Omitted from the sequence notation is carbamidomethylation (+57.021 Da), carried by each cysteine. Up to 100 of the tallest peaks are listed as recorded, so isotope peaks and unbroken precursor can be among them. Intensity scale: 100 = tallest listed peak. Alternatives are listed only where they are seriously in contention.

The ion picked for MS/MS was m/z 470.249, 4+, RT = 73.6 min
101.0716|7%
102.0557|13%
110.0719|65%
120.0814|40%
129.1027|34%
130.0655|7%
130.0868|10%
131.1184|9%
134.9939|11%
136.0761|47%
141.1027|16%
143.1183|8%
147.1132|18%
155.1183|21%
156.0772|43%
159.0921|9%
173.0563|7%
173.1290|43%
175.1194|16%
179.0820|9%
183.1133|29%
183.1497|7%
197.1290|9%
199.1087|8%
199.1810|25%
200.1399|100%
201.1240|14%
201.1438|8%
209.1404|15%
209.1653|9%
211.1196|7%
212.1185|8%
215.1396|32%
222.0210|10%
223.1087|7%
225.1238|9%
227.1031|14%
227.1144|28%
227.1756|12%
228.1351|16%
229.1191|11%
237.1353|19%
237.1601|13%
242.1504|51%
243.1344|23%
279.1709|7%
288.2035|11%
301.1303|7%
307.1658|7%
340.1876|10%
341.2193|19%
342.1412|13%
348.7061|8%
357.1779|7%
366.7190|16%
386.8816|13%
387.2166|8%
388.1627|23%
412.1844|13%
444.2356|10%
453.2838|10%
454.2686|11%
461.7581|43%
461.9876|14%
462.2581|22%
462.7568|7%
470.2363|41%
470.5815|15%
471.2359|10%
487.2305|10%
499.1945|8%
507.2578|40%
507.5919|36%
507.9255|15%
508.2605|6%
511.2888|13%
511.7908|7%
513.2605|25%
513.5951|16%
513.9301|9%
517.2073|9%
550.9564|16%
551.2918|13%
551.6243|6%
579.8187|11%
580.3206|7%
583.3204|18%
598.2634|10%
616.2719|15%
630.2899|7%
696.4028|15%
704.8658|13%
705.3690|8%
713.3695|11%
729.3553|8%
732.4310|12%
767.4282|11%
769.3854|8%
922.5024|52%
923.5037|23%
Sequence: NLLESYHVPELIKDAH
Reliability: 99%
Runners-up: nothing close
Mods: none
Molecular formula: C85H132N22O26
Bonds covered: 10 of 15
Source protein: Leucine-rich PPR motif-containing protein, mitochondrial (LRPPRC, P42704)
Residues: 628-643
Peak annotations: 102.0557 immonium E | 110.0719 immonium H | 136.0761 immonium Y | 156.0772 y1 | 200.1399 a2 | 201.1438 a2 iso1 | 227.1144 y2 | 228.1351 b2 | 340.1876 internal-PEL | 341.2193 b3 | 342.1412 y3 | 348.7061 y6²⁺ | 386.8816 y10³⁺ | 387.2166 y10³⁺ iso1 | 388.1627 internal-SYH | 461.7581 y8²⁺ | 462.2581 y8²⁺ iso1 | 462.7568 y8²⁺ iso2 | 487.2305 internal-SYHV | 511.2888 y9²⁺ | 511.7908 y9²⁺ iso1 | 513.2605 y13³⁺ | 513.5951 y13³⁺ iso1 | 513.9301 y13³⁺ iso2 | 517.2073 internal-ESYH | 550.9564 y14³⁺ | 551.2918 y14³⁺ iso1 | 551.6243 y14³⁺ iso2 | 579.8187 y10²⁺ | 580.3206 y10²⁺ iso1 | 583.3204 y5 | 696.4028 y6 | 769.3854 y13²⁺ | 922.5024 y8 | 923.5037 y8 iso1

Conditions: Derived from Homo sapiens. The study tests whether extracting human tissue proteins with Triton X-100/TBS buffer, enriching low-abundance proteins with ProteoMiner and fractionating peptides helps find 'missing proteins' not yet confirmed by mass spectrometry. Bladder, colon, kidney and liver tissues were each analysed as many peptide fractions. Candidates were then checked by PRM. Recorded for this sample: material: bladder tissue; method: LC-MS/MS, Q Exactive HF. The fragmentation method was HCD.